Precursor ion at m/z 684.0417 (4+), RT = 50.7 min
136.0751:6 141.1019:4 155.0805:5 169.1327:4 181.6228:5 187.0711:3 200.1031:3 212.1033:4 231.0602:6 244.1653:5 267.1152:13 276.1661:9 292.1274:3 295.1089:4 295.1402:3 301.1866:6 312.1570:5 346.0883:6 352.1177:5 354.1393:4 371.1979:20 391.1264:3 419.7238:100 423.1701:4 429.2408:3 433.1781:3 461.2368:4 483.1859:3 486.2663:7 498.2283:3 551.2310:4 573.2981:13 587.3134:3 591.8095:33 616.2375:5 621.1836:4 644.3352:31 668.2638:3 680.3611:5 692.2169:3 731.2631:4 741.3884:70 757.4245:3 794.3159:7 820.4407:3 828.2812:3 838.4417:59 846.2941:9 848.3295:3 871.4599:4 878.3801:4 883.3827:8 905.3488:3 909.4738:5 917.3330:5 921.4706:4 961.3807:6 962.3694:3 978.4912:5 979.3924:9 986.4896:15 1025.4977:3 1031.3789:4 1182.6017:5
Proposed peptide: MYQGAGGEAGGPGASGMDDDAPPASGGAGPK
ID confidence: probable
Chemical formula: C111H169N33O44S2
Theoretical neutral mass: 2732.1443 Da
Precursor mass error: -2.4 ppm
Bonds covered: 14 of 30
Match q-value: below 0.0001
Order not shown by the fragments: M1-Y2, G4-A5, G6-E8, A9-G11, P12-D20, G27-A28, P30-K31
Peak annotations:
136.0751 6 immonium Y
141.1019 4 ?
155.0805 5 internal GP
169.1327 4 ?
181.6228 5 ?
187.0711 3 internal GE
200.1031 3 ?
212.1033 4 internal GGP
231.0602 6 internal DD
244.1653 5 y2
267.1152 13 a2
276.1661 9 ?
292.1274 3 internal YQ
295.1089 4 b2
295.1402 3 ?
301.1866 6 y3
312.1570 5 ?
346.0883 6 internal DDD
352.1177 5 ?
354.1393 4 ?
371.1979 20 y9^2
391.1264 3 internal SGMD
419.7238 100 y10^2
423.1701 4 b3
429.2408 3 y5
433.1781 3 ?
461.2368 4 ?
483.1859 3 ?
486.2663 7 y6
498.2283 3 ?
551.2310 4 b5
573.2981 13 y7
587.3134 3 ?
591.8095 33 ?
616.2375 5 ?
621.1836 4 ?
644.3352 31 y8
668.2638 3 ?
680.3611 5 ?
692.2169 3 ?
731.2631 4 ?
741.3884 70 y9
757.4245 3 ?
794.3159 7 b8
820.4407 3 ?
828.2812 3 ?
838.4417 59 y10
846.2941 9 ?
848.3295 3 b9-NH3
871.4599 4 ?
878.3801 4 ?
883.3827 8 ?
905.3488 3 b10-NH3
909.4738 5 y11
917.3330 5 ?
921.4706 4 ?
961.3807 6 b11-H2O
962.3694 3 b11-NH3
978.4912 5 ?
979.3924 9 b11
986.4896 15 ?
1025.4977 3 ?
1031.3789 4 ?
1182.6017 5 ?

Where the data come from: Sample species: Arabidopsis thaliana. Recorded for this sample: genotype: DCS2 overexpression (YFP tag); treatment: immunoprecipitation bait DCS2 (YFP tag). Protease: trypsin. Which instrument and fragmentation? Orbitrap Fusion and HCD.